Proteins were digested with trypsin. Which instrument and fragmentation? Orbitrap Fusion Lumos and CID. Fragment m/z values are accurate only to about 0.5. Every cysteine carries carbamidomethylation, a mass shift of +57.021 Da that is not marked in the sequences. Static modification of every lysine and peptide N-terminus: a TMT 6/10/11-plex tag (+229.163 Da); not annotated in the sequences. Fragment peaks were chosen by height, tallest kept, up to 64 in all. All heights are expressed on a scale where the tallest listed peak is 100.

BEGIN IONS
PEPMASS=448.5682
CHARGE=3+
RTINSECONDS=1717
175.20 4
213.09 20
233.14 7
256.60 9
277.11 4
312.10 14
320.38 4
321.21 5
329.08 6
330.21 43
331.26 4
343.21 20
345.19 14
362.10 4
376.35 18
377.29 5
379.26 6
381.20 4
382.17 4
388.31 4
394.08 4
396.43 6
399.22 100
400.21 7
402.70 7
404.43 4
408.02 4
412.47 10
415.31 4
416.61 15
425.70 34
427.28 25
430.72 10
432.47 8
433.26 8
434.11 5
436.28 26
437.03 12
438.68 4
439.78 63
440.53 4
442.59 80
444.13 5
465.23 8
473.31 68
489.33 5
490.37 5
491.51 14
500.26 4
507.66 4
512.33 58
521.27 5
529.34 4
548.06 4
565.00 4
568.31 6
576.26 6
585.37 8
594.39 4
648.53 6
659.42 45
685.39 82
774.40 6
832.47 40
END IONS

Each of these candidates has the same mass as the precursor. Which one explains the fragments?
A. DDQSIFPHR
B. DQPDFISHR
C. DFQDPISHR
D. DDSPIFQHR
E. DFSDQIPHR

Answer: B
The counts of b and y ions that match are 6 for A, 15 for B, 9 for C, 8 for D and 5 for E.

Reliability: 99%
Explained peaks: 175.20 (y1), 312.10 (y2), 399.22 (y3), 512.33 (y4), 256.60 (y4++), 659.42 (y5), 330.21 (y5++), 774.40 (y6), 436.28 (y7++), 500.26 (y8++), 345.19 (b1), 685.39 (b4), 343.21 (b4++), 832.47 (b5), 416.61 (b5++), 585.37 (b8++), 381.20 (y3-H2O), 427.28 (y7-H2O++), 491.51 (y8-H2O++), 473.31 (b2 or b6++), 442.59 (parent-H2O+++), 400.21 (y3 isotope)